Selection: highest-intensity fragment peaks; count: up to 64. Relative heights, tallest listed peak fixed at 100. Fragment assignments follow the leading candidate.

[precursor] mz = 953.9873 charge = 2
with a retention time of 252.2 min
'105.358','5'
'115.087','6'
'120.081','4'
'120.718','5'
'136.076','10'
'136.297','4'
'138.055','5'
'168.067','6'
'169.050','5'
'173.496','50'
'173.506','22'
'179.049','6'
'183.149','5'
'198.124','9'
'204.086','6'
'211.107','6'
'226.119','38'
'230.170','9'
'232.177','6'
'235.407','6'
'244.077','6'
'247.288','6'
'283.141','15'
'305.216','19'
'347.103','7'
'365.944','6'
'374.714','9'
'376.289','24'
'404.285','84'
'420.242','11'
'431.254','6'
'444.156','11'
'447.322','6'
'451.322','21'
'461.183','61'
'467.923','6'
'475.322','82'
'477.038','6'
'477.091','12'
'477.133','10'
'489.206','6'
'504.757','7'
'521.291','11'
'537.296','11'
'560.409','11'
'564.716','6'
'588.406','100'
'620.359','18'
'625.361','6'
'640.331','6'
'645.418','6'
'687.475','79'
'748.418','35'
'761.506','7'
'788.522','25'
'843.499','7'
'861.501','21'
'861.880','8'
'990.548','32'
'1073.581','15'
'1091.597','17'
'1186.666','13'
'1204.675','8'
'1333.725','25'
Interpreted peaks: 179.049 y1, 283.141 internal PQG, 305.216 whole tag, 347.103 y3-17, 420.242 b1, 444.156 y4-17, 461.183 y4, 521.291 b2, 620.359 b3, 748.418 b4, 843.499 b5-18, 861.501 b5, 990.548 b6, 1073.581 b7-18, 1091.597 b7, 1186.666 b8-18, 1204.675 b8, 1333.725 b9
Peptide call: (+304.21)-DTVQLETLELPQGC(+57.02), firm
Precursor mass error: -4.1 ppm; Cleavages seen: 11 of 13; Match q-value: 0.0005; Source protein: Peptidyl-prolyl cis-trans isomerase FKBP10 (Fkbp10, Q61576); Precursor neutral mass: 1905.960 Da

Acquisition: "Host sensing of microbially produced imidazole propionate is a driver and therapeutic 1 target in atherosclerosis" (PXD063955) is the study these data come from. The origin of the sample is Mus musculus. Proteolytic enzyme: trypsin. MS/MS on Orbitrap Fusion, fragmentation by HCD.